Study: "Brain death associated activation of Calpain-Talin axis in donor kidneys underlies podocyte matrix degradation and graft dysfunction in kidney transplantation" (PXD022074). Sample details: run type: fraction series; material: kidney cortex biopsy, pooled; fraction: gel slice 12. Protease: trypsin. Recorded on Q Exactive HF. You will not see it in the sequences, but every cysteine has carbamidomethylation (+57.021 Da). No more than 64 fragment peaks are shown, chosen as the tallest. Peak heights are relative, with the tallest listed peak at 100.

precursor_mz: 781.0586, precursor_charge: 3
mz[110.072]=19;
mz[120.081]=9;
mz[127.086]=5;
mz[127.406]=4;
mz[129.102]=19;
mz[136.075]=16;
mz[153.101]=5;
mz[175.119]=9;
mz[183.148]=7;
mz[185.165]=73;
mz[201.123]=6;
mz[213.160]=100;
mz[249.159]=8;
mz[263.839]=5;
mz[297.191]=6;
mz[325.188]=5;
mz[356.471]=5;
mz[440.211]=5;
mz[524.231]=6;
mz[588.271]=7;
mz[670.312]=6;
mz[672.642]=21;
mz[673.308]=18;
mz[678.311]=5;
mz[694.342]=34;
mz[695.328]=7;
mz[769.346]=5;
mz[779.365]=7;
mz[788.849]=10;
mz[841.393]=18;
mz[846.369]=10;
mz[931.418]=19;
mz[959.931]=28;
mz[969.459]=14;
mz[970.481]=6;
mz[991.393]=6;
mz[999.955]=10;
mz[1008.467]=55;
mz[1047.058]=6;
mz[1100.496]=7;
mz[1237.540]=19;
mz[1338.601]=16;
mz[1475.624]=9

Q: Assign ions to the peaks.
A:
- y1+, 175.12
- y6+, 694.34
- y7+, 841.39
- y8+, 969.46
- y9+, 1100.50
- y10+, 1237.54
- y11+, 1338.60
- y13++, 788.85
- y14++, 846.37
- y16++, 931.42
- y17++, 959.93
- y18++, 1008.47
- y18+++, 672.64
- b2+, 213.16
- y18-NH3++, 999.96
- a2+, 185.17
- int. LPGG, 325.19
- int. PGGID, 440.21
- immonium H, 110.07
- immonium F, 120.08

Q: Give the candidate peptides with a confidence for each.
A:
1. LVLPGGIDTHTHMQFPFMGSR [confident]